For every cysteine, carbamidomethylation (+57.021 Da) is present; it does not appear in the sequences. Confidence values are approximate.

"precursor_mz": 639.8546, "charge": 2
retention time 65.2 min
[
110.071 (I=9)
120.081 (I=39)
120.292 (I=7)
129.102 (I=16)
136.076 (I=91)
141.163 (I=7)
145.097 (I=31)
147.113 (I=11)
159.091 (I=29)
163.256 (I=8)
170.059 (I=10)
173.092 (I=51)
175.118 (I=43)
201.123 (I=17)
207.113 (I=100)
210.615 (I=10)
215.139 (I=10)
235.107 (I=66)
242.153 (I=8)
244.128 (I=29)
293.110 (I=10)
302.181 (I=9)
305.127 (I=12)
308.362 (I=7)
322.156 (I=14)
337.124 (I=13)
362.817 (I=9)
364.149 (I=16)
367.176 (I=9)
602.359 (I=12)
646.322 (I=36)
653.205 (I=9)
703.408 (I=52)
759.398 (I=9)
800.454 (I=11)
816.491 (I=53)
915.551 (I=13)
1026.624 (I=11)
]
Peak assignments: 175.12 -> y1, 602.36 -> y5, 703.41 -> y6, 816.49 -> y7, 915.55 -> y8, 235.11 -> b2, 364.15 -> b3, 207.11 -> a2, 201.12 -> SI internal, 215.14 -> LT internal, 293.11 -> YE internal, 136.08 -> Imm-Y
ID: AYEVLTSIVQR (99%)
PTMs: none
Elemental formula: C57H95N15O18
Monoisotopic mass: 1277.6980 Da
Precursor mass error: -2.6 ppm
Share of listed intensity explained: 54%
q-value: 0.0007
Neutral mass: 1277.695 Da

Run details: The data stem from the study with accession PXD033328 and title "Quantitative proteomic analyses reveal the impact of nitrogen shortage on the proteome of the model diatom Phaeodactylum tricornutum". This sample is of Phaeodactylum tricornutum origin. 20 µg protein stacked in NuPAGE gel, in-gel trypsin digestion, tip-based strong cation exchange into 4 fractions, C18 desalting; nanoLC (Reprosil C18, 140 min gradient) on Q Exactive HF, data-dependent MS/MS. Proteolysis was carried out with trypsin. MS/MS on Q Exactive HF, fragmentation by HCD.